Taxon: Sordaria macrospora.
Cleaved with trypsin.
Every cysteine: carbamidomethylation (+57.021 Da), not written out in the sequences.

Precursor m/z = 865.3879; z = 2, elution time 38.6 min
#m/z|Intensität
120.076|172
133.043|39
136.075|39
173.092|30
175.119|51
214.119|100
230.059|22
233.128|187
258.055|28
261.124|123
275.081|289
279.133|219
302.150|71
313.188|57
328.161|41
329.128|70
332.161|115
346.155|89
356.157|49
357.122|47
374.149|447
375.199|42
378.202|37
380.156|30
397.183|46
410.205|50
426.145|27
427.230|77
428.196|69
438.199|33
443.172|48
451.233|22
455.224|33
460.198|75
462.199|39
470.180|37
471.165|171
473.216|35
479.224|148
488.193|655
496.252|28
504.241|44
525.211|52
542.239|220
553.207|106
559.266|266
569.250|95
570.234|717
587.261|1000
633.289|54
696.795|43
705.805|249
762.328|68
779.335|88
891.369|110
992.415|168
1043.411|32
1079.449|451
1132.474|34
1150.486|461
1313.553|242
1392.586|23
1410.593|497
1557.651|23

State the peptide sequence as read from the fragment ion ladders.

The precursor appears at m/z 865.3879 with charge 2+; its neutral mass is 1728.761 Da.

The y-ion series, read from the C-terminus, with a start of 19.018 (water plus a proton):
y1 175.119: +156.101 = R
y3 375.199: +200.080 = possibly A + E
y4 504.241: +129.042 = E
y5 633.289: +129.048 = E
y6 762.328: +129.039 = E
y7 891.369: +129.041 = E
y8 992.415: +101.046 = T
y9 1079.449: +87.034 = S
y10 1150.486: +71.037 = A
y11 1313.553: +163.067 = Y
y12 1410.593: +97.040 = P
From the end of the y ladder to the whole peptide (MH+): 319.18 = possibly R + Y

These singly charged ions give only part of the sequence: [gap 319.18]PYASTEEEE[gap 200.080]R.

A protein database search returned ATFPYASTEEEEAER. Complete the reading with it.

ATF weighs 319.153, for the gap of 319.18.
AE weighs 200.080, for the gap of 200.080.
The peptide's calculated mass is 1728.748 Da.

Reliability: fairly high, 90%
Assignments: 136.075 [Y immonium] | 173.092 [b2] | 175.119 [y1] | 302.150 [b3-H2O] | 332.161 [internal PYA] | 375.199 [y3] | 504.241 [y4] | 633.289 [y5] | 696.795 [y12-H2O(2+)] | 705.805 [y12(2+)] | 762.328 [y6] | 779.335 [y13(2+)] | 891.369 [y7] | 992.415 [y8] | 1079.449 [y9] | 1132.474 [y10-H2O] | 1150.486 [y10] | 1313.553 [y11] | 1392.586 [y12-H2O] | 1410.593 [y12]